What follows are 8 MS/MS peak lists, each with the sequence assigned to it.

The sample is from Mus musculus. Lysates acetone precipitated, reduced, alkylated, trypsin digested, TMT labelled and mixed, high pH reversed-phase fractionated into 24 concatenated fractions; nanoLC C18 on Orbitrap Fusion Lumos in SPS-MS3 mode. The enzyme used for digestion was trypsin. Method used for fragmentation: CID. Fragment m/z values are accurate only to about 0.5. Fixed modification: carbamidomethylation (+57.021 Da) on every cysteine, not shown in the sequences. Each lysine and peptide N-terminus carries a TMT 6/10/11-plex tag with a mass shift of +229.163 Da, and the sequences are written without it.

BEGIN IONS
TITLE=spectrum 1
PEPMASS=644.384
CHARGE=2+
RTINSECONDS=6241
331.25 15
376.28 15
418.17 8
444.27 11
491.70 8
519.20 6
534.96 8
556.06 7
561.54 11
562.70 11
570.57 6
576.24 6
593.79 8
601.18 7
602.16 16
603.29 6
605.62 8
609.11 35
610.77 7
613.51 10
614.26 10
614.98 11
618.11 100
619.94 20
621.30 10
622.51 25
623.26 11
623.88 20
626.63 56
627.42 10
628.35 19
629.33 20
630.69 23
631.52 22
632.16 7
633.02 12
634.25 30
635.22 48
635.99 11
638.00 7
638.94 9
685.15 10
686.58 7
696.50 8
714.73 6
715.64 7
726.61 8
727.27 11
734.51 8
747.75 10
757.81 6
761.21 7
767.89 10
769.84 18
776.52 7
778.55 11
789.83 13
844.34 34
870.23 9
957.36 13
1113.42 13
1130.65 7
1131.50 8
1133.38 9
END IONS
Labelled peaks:
b1+ 331.25
b2+ 444.27
precursor-H2O++ 635.22
b4+ 727.27
y7+ 844.34
y8+ 957.36
b8+ 1113.42
Leading candidate: TLPWSSVLR
How sure: 0.90
Intensity explained: 16%

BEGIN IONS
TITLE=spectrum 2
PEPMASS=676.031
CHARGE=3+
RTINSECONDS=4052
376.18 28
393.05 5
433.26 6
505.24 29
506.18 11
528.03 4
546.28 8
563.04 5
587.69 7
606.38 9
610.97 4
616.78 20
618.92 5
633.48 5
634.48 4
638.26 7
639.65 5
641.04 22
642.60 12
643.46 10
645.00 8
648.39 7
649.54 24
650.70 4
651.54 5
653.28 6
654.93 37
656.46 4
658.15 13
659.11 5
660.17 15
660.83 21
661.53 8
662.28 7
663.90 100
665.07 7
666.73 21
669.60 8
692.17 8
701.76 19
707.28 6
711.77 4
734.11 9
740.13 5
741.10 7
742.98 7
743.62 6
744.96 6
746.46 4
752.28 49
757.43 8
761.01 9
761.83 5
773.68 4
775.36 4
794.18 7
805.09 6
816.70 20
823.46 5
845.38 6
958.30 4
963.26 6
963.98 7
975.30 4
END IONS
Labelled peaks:
y1+ 376.18
y2+ 505.24
y2+ isotope 506.18
y3+ 606.38
b9++ 616.78
b10++ 660.83
b11-H2O++ 701.76
y4+ 707.28
b12-H2O++ 752.28
Leading candidate: CVSDLTLDVSTTEK
How sure: 0.90
Intensity explained: 26%

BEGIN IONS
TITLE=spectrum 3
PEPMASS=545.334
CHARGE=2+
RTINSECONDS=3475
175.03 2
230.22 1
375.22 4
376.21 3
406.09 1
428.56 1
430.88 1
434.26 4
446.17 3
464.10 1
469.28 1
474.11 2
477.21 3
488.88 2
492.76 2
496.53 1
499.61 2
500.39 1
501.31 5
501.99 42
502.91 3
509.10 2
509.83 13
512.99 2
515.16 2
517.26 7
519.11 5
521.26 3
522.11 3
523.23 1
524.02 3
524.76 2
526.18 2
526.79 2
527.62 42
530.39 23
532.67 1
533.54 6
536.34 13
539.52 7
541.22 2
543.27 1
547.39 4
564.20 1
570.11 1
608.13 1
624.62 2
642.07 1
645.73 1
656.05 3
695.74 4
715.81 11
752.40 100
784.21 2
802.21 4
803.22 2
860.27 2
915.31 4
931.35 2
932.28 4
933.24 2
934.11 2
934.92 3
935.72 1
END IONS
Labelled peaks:
y3+ 375.22
b2+ 434.26
y4+ 446.17
b3-NH3+ 530.39
precursor-H2O++ 536.34
b3+ 547.39
b6+ 802.21
b6+ isotope 803.22
b7+ 915.31
Leading candidate: GFLPASLR
How sure: 0.90
Intensity explained: 16%

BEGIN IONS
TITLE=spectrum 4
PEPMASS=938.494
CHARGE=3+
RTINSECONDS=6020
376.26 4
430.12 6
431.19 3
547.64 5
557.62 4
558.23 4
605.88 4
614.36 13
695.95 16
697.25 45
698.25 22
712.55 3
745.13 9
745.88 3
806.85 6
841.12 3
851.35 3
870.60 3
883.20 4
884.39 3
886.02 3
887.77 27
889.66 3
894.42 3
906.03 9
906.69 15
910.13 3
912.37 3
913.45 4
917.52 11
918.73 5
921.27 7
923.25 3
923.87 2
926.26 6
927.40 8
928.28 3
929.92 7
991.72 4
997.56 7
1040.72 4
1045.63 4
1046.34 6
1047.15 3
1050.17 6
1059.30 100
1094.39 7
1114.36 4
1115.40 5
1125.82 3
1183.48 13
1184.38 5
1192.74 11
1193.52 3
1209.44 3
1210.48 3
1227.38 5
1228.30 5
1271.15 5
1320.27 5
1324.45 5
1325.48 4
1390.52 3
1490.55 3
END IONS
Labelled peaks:
y4+ 430.12
a3+ 558.23
b10++ 614.36
b11++ 695.95
y7+ 697.25
y7+ isotope 698.25
b12++ 745.13
y16++ 906.69
b7-NH3+ 927.40
b7-NH3+ isotope 928.28
y9+ 997.56
b17++ 1059.30
y10+ 1094.39
b20-H2O++ 1183.48
b20++ 1192.74
b10-NH3+ 1210.48
b10+ 1227.38
b10+ isotope 1228.30
b23++ 1320.27
y12+ 1324.45
y12+ isotope 1325.48
b11+ 1390.52
Leading candidate: QEVEGTAGLLYVDDPNWPGIGVVR
How sure: 0.99
Intensity explained: 61%

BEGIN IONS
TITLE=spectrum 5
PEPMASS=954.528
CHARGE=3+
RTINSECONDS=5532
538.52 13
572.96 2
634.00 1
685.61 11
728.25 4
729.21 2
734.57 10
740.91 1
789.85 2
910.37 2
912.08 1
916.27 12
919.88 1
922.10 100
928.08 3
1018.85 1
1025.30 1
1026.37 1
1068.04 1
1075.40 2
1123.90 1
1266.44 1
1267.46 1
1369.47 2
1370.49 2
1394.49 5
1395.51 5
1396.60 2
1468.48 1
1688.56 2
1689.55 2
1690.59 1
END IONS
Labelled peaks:
y6++ 538.52
y7-H3PO4++ 572.96
y8++ or y9-H3PO4++ 685.61
b5+ 728.25
b5+ isotope 729.21
y9++ 734.57
precursor-H3PO4+++ 922.10
b11+ 1394.49
b11+ isotope 1395.51
Leading candidate: SNSPLPSIQLQPQS[Phospho]PSASKK
How sure: 0.95
Intensity explained: 77%

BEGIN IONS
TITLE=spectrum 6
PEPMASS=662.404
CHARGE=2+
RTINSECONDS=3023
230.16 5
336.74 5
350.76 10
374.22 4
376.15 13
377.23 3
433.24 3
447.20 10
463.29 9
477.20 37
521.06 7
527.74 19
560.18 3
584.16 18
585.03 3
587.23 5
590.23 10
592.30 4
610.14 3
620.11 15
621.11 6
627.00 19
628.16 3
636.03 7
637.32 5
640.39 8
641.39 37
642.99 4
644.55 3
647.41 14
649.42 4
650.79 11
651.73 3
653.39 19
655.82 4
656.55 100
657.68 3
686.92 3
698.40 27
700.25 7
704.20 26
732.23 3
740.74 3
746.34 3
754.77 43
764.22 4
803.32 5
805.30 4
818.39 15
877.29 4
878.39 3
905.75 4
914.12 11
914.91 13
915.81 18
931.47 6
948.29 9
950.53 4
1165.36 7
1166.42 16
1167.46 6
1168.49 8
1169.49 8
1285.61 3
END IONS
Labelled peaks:
b2+ 374.22
y1+ 376.15
y1+ isotope 377.23
y2+ 447.20
b3+ 521.06
y3+ 560.18
a4+ 592.30
b4+ 620.11
b4+ isotope 621.11
y4+ 647.41
precursor-H2O++ 653.39
y5+ 704.20
b6-H2O+ 746.34
b6+ 764.22
y6+ 803.32
b7+ 877.29
b8+ 948.29
y7+ 950.53
Leading candidate: GSFVGSIAK
How sure: 0.99
Intensity explained: 22%

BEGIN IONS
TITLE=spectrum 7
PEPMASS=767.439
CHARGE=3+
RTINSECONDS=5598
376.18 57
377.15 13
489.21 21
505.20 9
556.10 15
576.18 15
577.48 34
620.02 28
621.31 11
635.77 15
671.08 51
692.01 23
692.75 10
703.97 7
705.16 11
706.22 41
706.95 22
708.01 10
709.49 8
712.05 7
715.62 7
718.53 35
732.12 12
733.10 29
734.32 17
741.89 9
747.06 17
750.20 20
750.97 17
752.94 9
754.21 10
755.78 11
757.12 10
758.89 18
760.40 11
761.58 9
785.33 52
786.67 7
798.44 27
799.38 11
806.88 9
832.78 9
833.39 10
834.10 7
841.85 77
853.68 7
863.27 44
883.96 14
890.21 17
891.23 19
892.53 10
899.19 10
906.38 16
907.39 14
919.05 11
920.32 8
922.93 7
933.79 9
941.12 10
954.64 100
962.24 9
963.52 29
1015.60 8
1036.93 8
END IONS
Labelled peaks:
y1+ 376.18
y1+ isotope 377.15
y2+ 489.21
y3+ 576.18
b9++ 577.48
y4+ 705.16
b11++ 706.22
y13++ 786.67
b14++ 798.44
y6+ 833.39
b15++ 863.27
y7+ 890.21
b16++ 906.38
Leading candidate: EQAVAIQALWAGGAESLK
How sure: 0.99
Intensity explained: 26%

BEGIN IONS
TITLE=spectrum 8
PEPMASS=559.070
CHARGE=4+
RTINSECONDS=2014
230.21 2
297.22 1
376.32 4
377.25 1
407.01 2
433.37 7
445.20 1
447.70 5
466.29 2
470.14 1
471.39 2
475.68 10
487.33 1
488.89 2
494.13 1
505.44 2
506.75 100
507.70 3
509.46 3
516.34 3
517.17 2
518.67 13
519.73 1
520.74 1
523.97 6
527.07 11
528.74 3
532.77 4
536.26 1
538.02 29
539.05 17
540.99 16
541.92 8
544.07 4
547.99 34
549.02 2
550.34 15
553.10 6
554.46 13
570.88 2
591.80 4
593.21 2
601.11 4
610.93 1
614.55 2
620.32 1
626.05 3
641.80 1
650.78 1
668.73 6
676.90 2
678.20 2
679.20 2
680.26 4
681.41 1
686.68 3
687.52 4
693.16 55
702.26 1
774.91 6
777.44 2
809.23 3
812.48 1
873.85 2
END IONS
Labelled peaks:
y1+ 376.32
y1+ isotope 377.25
y2+ 433.37
b9+++ 475.68
b10+++ 518.67
b11+++ 547.99
y4+ 680.26
y4+ isotope 681.41
y10++ 774.91
b10++ 777.44
Leading candidate: TRPTPVKGEESCGK
How sure: 0.99
Intensity explained: 18%